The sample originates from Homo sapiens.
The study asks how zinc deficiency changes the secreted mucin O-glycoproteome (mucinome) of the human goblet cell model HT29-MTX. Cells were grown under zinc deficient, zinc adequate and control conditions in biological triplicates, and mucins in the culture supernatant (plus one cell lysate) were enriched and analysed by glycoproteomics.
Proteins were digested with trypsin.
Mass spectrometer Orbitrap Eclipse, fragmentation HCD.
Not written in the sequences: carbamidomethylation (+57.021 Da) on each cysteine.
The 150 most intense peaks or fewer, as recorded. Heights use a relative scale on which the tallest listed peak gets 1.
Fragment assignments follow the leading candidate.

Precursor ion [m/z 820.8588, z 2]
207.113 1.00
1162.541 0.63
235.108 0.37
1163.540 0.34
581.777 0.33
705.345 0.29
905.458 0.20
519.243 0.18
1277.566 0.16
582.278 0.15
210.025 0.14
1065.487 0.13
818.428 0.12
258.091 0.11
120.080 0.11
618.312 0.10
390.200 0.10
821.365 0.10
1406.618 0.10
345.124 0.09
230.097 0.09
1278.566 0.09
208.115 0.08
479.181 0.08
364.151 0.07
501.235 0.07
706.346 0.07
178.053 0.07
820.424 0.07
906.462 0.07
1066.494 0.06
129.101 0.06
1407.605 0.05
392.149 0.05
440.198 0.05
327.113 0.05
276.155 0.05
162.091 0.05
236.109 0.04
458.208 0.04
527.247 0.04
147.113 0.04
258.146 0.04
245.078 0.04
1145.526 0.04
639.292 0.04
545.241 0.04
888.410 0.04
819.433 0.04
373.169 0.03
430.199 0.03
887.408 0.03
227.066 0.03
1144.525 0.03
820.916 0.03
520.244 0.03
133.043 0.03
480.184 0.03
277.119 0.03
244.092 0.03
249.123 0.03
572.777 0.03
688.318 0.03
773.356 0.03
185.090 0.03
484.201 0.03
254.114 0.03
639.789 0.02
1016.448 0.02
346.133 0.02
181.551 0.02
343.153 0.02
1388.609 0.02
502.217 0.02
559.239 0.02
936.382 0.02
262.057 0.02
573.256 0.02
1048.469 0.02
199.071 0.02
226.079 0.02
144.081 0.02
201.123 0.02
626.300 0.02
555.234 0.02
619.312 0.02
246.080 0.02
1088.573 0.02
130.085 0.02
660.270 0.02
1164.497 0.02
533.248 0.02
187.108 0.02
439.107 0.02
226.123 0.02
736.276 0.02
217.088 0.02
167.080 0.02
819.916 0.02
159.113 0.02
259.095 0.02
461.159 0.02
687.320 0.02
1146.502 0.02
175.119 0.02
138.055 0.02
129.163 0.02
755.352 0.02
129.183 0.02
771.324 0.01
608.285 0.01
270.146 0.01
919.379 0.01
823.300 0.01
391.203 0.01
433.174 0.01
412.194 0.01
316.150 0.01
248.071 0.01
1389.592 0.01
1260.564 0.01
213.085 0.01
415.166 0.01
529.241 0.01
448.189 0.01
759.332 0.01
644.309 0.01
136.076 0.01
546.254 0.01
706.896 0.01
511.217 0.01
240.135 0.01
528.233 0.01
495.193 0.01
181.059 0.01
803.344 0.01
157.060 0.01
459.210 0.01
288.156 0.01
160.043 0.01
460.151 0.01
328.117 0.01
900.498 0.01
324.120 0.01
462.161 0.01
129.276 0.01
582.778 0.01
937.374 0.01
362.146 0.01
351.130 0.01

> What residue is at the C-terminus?
K = lysine.

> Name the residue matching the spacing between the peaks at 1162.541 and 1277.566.
Subtraction gives 115.025, which matches the residue mass of aspartate (D) (115.027).

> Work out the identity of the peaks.
imm F = 120.080, y1-H2O = 129.101, y1-NH3 = 130.085, imm C(cam) = 133.043, y1 = 147.113, int. SV-CO = 159.113, int. SV = 187.108, int. SL = 201.123, a2 = 207.113, a2 iso1 = 208.115, int. DP = 213.085, int. ED-H2O = 227.066, int. PC-CO = 230.097, b2 = 235.108, b2 iso1 = 236.109, int. EN = 244.092, int. ED = 245.078, int. CS = 248.071, int. FE-CO = 249.123, int. PC = 258.091, y2-H2O = 258.146, int. PC iso1 = 259.095, int. SLS-H2O = 270.146, y2 = 276.155, int. FE = 277.119, int. SLS = 288.156, int. SVE = 316.150, int. PCS-H2O = 327.113, int. PCS-H2O iso1 = 328.117, int. PCS = 345.124, b3-H2O = 346.133, b3 = 364.151, y3-NH3 = 373.169, y3 = 390.200, y3 iso1 = 391.203, int. FED = 392.149, int. CSLS = 448.189, int. PCSL = 458.208, int. PCSL iso1 = 459.210, int. DPCS = 460.151, b4-H2O = 461.159, b4-H2O iso1 = 462.161, b4 = 479.181, b4 iso1 = 480.184, y4-H2O = 501.235, y4-NH3 = 502.217, y4 = 519.243, y4 iso1 = 520.244, y9++ = 533.248, int. PCSLS = 545.241, y10-H2O++ = 572.777, y10-NH3++ = 573.256, y10++ = 581.777, y10++ iso1 = 582.278, y10++ iso2 = 582.778, y5 = 618.312, y5 iso1 = 619.312, y11++ = 639.292, y11++ iso1 = 639.789, int. PCSLSV = 644.309, y6-H2O = 687.320, y6-NH3 = 688.318, y6 = 705.345, y6 iso1 = 706.346, b6 = 736.276, y7 = 818.428, y7 iso1 = 819.433, b7 = 823.300, y8 = 905.458, y8 iso1 = 906.462, b8 = 936.382, y9-NH3 = 1048.469, y9 = 1065.487, y9 iso1 = 1066.494, y10-H2O = 1144.525, y10-NH3 = 1145.526, y10 = 1162.541, y10 iso1 = 1163.540, y11-NH3 = 1260.564, y11 = 1277.566, y11 iso1 = 1278.566, y12-H2O = 1388.609, y12-NH3 = 1389.592, y12 = 1406.618

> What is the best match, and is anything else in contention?
1) SFEDPCSLSVENEK [99%]

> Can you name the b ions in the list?
b2, b3, b4, b6, b7 and b8.

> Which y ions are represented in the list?
y1, y2, y3, y4, y5, y6, y7, y8, y9, y10, y11 and y12.

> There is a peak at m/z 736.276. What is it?
The signal at m/z 736.276 corresponds to b6, namely the first 6 residues (SFEDPC), charge 1+.